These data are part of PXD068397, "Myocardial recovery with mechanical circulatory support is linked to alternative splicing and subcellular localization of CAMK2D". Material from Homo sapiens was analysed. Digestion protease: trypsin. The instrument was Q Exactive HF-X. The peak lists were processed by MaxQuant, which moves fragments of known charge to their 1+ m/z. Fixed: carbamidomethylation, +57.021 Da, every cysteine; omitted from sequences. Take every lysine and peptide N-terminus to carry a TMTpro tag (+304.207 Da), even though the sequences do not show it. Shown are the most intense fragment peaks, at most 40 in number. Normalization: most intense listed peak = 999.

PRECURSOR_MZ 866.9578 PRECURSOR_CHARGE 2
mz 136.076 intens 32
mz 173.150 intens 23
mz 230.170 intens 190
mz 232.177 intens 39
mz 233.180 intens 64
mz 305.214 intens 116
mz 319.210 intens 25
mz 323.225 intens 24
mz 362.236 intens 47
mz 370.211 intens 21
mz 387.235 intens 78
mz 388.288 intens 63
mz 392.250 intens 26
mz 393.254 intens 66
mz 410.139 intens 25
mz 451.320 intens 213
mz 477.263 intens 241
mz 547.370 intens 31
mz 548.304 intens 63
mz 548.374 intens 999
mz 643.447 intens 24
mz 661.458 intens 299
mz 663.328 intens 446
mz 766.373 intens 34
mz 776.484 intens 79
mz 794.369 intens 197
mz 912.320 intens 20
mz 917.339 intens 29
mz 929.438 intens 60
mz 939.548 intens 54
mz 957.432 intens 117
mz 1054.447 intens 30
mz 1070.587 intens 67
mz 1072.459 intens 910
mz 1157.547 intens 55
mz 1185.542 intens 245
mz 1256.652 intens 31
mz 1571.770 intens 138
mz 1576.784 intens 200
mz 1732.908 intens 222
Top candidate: GDADMYDLPK (99%)
Formula: C64[13C]14H123N13[15N]4O24S
Precursor error: +0.7 ppm
Share of listed intensity explained: 82%
Bond coverage: 9 of 9
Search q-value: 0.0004
Protein match: Emerin (EMD, P50402)
Protein positions: 69-78
Observed mass: 1731.901 Da
Labelled peaks: y2 (548.374); b7 (1072.459); b4 (663.328); y3 (661.458); b8 (1185.542); b2 (477.263); precursor (1732.908); y1 (451.320); b5 (794.369); b6 (957.432); intact tag (305.214); y4 (776.484); y6 (1070.587); b3 (548.304); a6 (929.438); a8 (1157.547); y5 (939.548); b1 (362.236); a5 (766.373); Imm-Y (136.076); y8 (1256.652); b7-H2O (1054.447); int(DMY) (410.139); y3-H2O (643.447)